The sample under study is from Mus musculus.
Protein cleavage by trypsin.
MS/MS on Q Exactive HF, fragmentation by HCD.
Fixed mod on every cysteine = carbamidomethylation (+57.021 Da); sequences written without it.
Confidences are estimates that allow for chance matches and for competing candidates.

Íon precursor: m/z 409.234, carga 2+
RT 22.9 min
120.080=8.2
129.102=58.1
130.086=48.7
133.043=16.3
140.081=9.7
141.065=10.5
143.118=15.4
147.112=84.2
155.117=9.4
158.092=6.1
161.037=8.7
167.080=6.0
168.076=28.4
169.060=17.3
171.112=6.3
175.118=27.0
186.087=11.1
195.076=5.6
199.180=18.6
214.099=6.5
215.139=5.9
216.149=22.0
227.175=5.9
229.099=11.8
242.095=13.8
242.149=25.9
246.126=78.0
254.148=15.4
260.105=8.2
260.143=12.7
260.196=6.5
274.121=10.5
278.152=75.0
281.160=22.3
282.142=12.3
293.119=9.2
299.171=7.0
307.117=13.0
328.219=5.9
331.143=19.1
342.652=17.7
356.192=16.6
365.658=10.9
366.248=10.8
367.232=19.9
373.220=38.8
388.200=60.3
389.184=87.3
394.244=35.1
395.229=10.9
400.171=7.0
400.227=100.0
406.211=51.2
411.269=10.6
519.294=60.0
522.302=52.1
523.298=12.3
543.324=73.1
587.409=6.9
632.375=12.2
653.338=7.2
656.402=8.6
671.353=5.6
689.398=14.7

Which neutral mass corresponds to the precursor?
A neutral mass of 816.453 Da follows from (m/z − 1.00728) × 2.

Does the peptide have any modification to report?
No modifications to list.

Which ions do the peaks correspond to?
147.112 -> y1+ +K; 278.152 -> y2+ +M; 406.211 -> y3+ +Q; 519.294 -> y4+ +I; 632.375 -> y5+ +L; 689.398 -> y6+ +G; 186.087 -> b2+ +QG; 299.171 -> b3+ +L; 671.353 -> b6+ +IQM; 129.102 -> y1-H2O+; 130.086 -> y1-NH3+; 260.143 -> y2-H2O+; 388.200 -> y3-H2O+; 389.184 -> y3-NH3+; 168.076 -> b2-H2O+; 169.060 -> b2-NH3+; 281.160 -> b3-H2O+; 282.142 -> b3-NH3+; 394.244 -> b4-H2O+; 395.229 -> b4-NH3+; 522.302 -> b5-H2O+; 653.338 -> b6-H2O+; 158.092 -> a2+; 400.227 -> prec-H2O++; 143.118 -> int GL-CO; 171.112 -> int GL; 199.180 -> int LI-CO; 227.175 -> int LI; 242.149 -> int IQ; 260.105 -> int QM

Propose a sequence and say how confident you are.
QGLIQMK [99%]

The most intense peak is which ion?
Ion prec-H2O++ is the peak at m/z 400.227: the whole peptide after loss of water.

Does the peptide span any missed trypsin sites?
Count: 0.

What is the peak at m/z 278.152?
The ion observed at m/z 278.152 is y2+. It represents the last 2 residues (MK), charge 1+.

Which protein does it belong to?
Protein-glutamine gamma-glutamyltransferase 4 (Tgm4, Q8BZH1), residues 360 to 366.